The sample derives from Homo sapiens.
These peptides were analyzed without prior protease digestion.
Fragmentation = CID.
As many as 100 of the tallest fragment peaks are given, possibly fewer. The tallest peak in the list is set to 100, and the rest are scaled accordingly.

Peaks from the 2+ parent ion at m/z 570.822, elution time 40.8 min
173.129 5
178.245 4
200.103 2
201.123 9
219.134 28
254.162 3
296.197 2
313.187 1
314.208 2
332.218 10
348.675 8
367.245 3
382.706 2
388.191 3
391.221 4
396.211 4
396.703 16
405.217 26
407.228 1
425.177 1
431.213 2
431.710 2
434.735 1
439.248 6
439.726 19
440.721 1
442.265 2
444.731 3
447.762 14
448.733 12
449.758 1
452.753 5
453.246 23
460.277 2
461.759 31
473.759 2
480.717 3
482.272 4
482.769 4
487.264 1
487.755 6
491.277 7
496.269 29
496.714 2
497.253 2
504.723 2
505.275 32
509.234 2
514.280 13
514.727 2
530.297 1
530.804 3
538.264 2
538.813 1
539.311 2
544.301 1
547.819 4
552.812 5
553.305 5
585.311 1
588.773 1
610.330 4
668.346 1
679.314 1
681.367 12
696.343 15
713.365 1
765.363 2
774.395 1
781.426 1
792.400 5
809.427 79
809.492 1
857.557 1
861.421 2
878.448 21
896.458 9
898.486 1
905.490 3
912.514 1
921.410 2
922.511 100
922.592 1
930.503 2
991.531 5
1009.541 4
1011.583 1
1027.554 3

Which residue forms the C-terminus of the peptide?
L/I (leucine or isoleucine).

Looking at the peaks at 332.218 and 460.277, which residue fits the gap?
Gap 128.059: glutamine (Q), residue mass 128.059.

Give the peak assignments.
ion	m/z
y2 +SL	219.134
y3 +I	332.218
y4 +Q	460.277
y7 +ENA	774.395
y8 +R	930.503
y9 +P	1027.554
y9^2+	514.280
b3 +IPR	367.245
b5 +EN	610.330
b6 +A	681.367
b7 +Q	809.427
b7^2+	405.217
b8 +I	922.511
b8^2+	461.759
b9 +S	1009.541
b9^2+	505.275
y2-H2O	201.123
y3-H2O	314.208
y4-H2O	442.265
b7-NH3	792.400
b7-H2O^2+	396.211
b7-NH3^2+	396.703
b8-NH3	905.490
b8-H2O^2+	452.753
b8-NH3^2+	453.246
b9-H2O	991.531
b9-H2O^2+	496.269
a7	781.426
internal AQ	200.103
internal PR	254.162
internal AQI	313.187
internal PRENAQ	696.343

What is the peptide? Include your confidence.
{"IPRENAQISL": "confident"}

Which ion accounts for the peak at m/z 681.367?
The peak at m/z 681.367 is assigned to b6, which represents the first 6 residues (IPRENA), charge 1+.